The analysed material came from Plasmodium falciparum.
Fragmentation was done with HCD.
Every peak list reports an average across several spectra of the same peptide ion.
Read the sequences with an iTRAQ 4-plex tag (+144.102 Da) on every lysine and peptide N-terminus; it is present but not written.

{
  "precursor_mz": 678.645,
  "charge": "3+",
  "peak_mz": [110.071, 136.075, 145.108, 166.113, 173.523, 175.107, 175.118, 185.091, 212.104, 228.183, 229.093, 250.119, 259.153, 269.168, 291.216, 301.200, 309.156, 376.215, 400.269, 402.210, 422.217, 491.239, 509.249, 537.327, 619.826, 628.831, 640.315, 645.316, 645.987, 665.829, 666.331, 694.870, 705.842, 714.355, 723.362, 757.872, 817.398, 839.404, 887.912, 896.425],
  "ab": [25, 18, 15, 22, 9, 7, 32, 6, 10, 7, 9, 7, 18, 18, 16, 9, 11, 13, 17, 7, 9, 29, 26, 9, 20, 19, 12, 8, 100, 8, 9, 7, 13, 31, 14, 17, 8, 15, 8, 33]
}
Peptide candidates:
1. NYSPPNFSNES[Phospho]IERR (moderate)
2. NYSPPNFS[Phospho]NESIERR (very weak)
Peak annotations, assuming the first: 136.075 imm. Y, 145.108 intact tag, 166.113 y2(2+), 175.118 y1, 185.091 int SP, 212.104 int PN, 259.153 b1, 309.156 int PPN, 422.217 b2, 491.239 b3-18, 509.249 b3, 645.987 precursor-98(3+), 665.829 y11-98(2+), 666.331 y11-98(2+) isotope, 714.355 y12-98(2+), 757.872 y13-98(2+), 817.398 b6, 839.404 y14-98(2+)